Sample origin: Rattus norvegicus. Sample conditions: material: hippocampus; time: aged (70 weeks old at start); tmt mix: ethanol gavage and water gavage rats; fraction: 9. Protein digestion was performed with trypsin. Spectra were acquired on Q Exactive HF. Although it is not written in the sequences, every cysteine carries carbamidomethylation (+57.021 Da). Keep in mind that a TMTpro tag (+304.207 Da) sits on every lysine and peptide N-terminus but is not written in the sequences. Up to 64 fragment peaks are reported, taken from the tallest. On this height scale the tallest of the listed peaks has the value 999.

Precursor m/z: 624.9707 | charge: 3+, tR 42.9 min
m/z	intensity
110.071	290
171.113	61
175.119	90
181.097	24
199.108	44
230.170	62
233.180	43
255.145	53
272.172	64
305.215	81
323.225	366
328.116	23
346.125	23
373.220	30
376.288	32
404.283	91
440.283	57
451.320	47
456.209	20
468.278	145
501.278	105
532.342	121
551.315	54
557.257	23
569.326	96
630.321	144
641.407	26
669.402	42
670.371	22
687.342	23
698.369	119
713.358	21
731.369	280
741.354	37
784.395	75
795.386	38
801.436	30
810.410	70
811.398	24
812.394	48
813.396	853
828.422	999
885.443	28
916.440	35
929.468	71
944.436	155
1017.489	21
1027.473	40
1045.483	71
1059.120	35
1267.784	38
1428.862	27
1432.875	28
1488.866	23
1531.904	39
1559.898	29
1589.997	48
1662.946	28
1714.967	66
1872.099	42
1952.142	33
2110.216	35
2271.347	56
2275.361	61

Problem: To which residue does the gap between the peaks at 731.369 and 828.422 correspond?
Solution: The peaks are 97.053 apart, matching proline (P) with residue mass 97.053.

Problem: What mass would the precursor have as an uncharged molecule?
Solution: 1871.890 Da [(m/z − 1.00728) × 3].

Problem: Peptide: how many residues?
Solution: It contains 13 residues.

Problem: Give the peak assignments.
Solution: y1 at 175.119 | y2 at 272.172 | y3 at 373.220 | y4 at 501.278 | y5 at 630.321 | y6 at 731.369 | y7 at 828.422 | y8 at 929.468 | b1 at 468.278 | b2 at 569.326 | b3 at 698.369 | b4 at 813.396 | b5 at 944.436 | b6 at 1045.483 | y2-NH3 at 255.145 | y6-H2O at 713.358 | y7-H2O at 810.410 | y7-NH3 at 811.398 | b2-H2O at 551.315 | b4-H2O at 795.386 | b6-H2O at 1027.473 | a1 at 440.283 | a3 at 670.371 | a5 at 916.440 | a6 at 1017.489 | int(TP-CO) at 171.113 | int(TP-H2O) at 181.097 | int(TP) at 199.108 | int(TED-H2O) at 328.116 | int(TED) at 346.125 | int(PTEQ) at 456.209 | int(PTEQT) at 557.257 | intact tag at 305.215

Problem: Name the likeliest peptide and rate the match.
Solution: YTEDMTPTEQTPR
How sure: very strong
Could also be: n/a

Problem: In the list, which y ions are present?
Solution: y1, y2, y3, y4, y5, y6, y7 and y8.

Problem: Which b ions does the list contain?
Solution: b1, b2, b3, b4, b5 and b6.

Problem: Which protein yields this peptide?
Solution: Prickle planar cell polarity protein 2 (Prickle2, A0ABK0LLG8), residues 532 to 544.